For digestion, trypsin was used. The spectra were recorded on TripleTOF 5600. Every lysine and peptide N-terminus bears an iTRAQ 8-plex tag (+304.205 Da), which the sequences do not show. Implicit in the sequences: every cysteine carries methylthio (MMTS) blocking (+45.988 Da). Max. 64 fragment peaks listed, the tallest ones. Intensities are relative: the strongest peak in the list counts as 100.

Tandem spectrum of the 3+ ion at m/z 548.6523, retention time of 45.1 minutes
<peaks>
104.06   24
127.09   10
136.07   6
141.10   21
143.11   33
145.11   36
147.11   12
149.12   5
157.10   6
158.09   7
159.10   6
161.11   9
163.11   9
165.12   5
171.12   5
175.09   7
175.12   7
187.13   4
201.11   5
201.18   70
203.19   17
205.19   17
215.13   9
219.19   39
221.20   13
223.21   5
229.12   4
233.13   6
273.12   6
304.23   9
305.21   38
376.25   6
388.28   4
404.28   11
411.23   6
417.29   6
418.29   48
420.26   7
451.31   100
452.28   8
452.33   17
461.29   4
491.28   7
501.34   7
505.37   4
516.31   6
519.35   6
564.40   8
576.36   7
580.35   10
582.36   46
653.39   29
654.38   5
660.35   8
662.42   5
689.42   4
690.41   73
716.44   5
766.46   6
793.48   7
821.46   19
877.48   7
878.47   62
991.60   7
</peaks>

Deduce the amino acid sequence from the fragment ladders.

Precursor: m/z 548.6523; charge: 3+; neutral mass: 1642.935 Da.

Start at 19.018 (water plus a proton) and follow the y series from the C-terminus:
y1 451.31: +432.29 = K(+304.21)
y2 582.36: +131.05 = M
y3 653.39: +71.03 = A
Step from the final y ion to the whole peptide (MH+): 990.55 = a gap that this step does not resolve

The b series is read from the N-terminus and starts from a proton (1.007):
b1 418.29: +417.28 = L/I with the terminal +304.21
b2 519.35: +101.06 = T
b3 576.36: +57.01 = G
b4 690.41: +114.05 = N
b5 821.46: +131.05 = M
b6 878.47: +57.01 = G

b 878.47 plus y 653.39 differs from the neutral mass plus two protons by 113.09 = L/I

ITGNMGLAMK, calculated mass 1642.936 Da, is the peptide that was matched. The mass differences alone cannot distinguish L from I.

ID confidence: 0.99
Identified fragments:
451.31	y_1
582.36	y_2
653.39	y_3
418.29	b_1
519.35	b_2
576.36	b_3
690.41	b_4
821.46	b_5
878.47	b_6
501.34	b_2-H2O
273.12	TGN internal
104.06	M immonium
305.21	whole tag